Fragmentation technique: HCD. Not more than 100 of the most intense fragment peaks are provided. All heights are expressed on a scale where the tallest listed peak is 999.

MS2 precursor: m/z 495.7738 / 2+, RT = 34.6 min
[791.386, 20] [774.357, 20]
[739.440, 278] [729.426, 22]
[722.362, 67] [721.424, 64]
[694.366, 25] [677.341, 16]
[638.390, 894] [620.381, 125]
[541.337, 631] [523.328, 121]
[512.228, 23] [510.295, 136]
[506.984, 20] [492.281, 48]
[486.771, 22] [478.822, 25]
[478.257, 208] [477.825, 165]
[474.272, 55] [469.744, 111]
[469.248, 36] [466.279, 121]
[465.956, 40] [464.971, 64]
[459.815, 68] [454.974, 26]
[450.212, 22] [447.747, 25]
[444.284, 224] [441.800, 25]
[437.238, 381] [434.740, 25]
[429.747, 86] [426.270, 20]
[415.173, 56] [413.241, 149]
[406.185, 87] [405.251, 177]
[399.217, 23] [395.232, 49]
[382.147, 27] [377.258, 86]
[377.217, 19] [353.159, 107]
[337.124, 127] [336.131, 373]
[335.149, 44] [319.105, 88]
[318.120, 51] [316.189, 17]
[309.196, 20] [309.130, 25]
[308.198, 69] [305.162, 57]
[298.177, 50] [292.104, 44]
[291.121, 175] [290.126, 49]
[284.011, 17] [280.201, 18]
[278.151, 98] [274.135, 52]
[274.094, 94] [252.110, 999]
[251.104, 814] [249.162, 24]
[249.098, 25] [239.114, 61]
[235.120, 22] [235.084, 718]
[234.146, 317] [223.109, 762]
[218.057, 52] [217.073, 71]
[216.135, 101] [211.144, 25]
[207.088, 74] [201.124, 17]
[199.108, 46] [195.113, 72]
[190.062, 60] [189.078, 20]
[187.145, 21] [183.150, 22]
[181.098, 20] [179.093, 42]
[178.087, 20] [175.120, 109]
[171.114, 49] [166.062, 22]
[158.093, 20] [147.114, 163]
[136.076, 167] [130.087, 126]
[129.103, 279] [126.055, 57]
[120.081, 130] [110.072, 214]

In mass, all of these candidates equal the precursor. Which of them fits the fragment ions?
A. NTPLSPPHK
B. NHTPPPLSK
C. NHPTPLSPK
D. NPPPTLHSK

B fits best.

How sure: 99%
Assignments:
  110.072 imm(H)
  129.103 y(1)-H2O
  130.087 y(1)-NH3
  147.114 y(1)
  171.114 internal TP-CO
  181.098 internal TP-H2O
  183.150 internal PL-CO
  195.113 internal PP
  199.108 internal TP
  201.124 internal LS
  211.144 internal PL
  216.135 y(2)-H2O
  234.146 y(2)
  235.084 b(2)-NH3
  239.114 internal HT
  252.110 b(2)
  274.135 b(5) 2+
  298.177 internal PLS
  308.198 internal PPL
  335.149 b(3)-H2O
  336.131 b(3)-NH3
  353.159 b(3)
  395.232 internal PPLS
  405.251 internal PPPL
  426.270 y(4)-H2O
  429.747 y(8)-H2O 2+
  444.284 y(4)
  450.212 b(4)
  486.771 precursor-H2O 2+
  492.281 internal PPPLS
  523.328 y(5)-H2O
  541.337 y(5)
  620.381 y(6)-H2O
  638.390 y(6)
  721.424 y(7)-H2O
  739.440 y(7)